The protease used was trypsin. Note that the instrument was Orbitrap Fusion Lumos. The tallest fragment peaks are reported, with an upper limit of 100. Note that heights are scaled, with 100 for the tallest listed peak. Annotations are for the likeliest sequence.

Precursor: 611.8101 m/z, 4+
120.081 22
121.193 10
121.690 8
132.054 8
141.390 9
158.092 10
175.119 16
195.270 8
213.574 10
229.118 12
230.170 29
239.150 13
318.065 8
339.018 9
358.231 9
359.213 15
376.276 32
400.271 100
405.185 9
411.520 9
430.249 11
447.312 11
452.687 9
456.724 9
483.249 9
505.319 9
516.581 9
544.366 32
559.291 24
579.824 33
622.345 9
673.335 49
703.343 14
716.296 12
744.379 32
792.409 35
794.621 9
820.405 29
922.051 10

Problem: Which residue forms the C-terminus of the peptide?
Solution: Lysine, written K.

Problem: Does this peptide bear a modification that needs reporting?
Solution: Yes, the following: a TMT 6/10/11-plex tag on the N-terminus and a TMT 6/10/11-plex tag on K17.

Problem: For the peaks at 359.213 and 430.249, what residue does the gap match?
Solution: A residue mass of 71.037, that of alanine (A), matches the observed gap of 71.036.

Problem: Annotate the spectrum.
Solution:
F immonium	120.08
tag ion	230.17
b1	359.21
y1	376.28
y5^2	400.27
b2	430.25
y2	447.31
y3	544.37
b3	559.29
y9^2	622.35
b4	673.34
b10^2	716.30
y11^2	744.38
a5	792.41
b5	820.41

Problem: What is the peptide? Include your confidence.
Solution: (tmt)-EAENFHEDDDVDVRPAK(tmt) (99%)